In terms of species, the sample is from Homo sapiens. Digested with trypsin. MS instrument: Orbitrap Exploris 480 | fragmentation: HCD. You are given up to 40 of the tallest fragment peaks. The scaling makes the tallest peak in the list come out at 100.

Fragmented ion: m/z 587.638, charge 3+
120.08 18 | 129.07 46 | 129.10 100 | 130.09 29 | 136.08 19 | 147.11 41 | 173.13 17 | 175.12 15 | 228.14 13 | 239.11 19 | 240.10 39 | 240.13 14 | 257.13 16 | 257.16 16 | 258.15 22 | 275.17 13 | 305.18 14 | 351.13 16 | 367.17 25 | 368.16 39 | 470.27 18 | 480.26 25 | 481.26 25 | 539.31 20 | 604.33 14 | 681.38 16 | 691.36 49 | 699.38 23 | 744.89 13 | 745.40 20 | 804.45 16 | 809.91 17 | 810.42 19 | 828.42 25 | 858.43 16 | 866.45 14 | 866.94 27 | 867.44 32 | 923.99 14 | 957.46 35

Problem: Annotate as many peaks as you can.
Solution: [(129.10, "y1-H2O"), (130.09, "y1-NH3"), (147.11, "y1"), (258.15, "y5-H2O++"), (305.18, "y3"), (470.27, "b4"), (604.33, "y6"), (691.36, "y7"), (699.38, "b6"), (804.45, "y8"), (828.42, "b7"), (957.46, "b8")]

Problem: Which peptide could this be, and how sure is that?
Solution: RLAETQEEISAEVSAK (0.99)

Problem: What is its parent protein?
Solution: Putative RNA-binding protein Luc7-like 1 (LUC7L, Q9NQ29), residues 107 to 122.

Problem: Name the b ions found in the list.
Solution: b4, b6, b7 and b8.